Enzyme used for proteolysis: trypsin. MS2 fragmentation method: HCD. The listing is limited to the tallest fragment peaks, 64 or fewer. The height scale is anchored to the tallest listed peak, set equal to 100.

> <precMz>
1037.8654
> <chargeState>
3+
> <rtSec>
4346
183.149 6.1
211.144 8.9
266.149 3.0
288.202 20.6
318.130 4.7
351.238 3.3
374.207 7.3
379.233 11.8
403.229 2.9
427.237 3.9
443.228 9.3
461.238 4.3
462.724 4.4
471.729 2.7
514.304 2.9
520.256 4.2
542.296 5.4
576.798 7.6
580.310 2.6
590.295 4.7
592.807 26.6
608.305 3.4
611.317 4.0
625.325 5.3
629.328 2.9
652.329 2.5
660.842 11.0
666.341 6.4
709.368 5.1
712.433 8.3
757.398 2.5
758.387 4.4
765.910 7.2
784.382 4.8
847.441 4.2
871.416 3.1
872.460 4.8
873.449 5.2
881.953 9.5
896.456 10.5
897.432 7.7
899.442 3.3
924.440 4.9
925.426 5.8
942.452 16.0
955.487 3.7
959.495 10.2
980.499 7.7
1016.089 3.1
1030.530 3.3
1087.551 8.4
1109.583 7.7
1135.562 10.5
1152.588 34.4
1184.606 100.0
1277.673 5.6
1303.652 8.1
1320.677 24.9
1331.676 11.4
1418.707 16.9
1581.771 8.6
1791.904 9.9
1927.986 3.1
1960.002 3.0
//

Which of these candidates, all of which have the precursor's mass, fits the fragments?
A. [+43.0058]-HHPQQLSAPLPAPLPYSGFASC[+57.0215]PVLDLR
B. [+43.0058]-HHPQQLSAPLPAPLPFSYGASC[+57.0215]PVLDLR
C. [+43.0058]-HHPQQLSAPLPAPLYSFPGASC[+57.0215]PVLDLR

C, that is, [+43.0058]-HHPQQLSAPLPAPLYSFPGASC[+57.0215]PVLDLR. b and y ions with a match: 24 for A, 25 for B and 32 for C.

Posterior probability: 99%
Assignments:
- int PL-CO, 183.15
- int PL, 211.14
- int PAP, 266.15
- y2, 288.20
- b2, 318.13
- int PLY, 374.21
- int APLP, 379.23
- y3, 403.23
- int PLYS, 461.24
- b8-H2O++, 462.72
- b8++, 471.73
- b9++, 520.26
- int PAPLY, 542.30
- b10++, 576.80
- y11++, 592.81
- int PLYSF, 608.31
- b11++, 625.33
- int PAPLYS, 629.33
- b12-NH3++, 652.33
- b12++, 660.84
- y12++, 666.34
- b13++, 709.37
- y6, 712.43
- b14-NH3++, 757.40
- b14++, 765.91
- b6, 784.38
- b15++, 847.44
- b7, 871.42
- y7, 872.46
- b16-H2O++, 881.95
- y16++, 896.46
- b8-H2O, 924.44
- b8-NH3, 925.43
- b8, 942.45
- b17-H2O++, 955.49
- y8, 959.50
- y18++, 980.50
- y9, 1030.53
- y10, 1087.55
- b10-NH3, 1135.56
- b10, 1152.59
- y11, 1184.61
- b12-NH3, 1303.65
- b12, 1320.68
- y12, 1331.68
- y13, 1418.71
- y14, 1581.77
- y16, 1791.90
- b17, 1927.99
- y18, 1960.00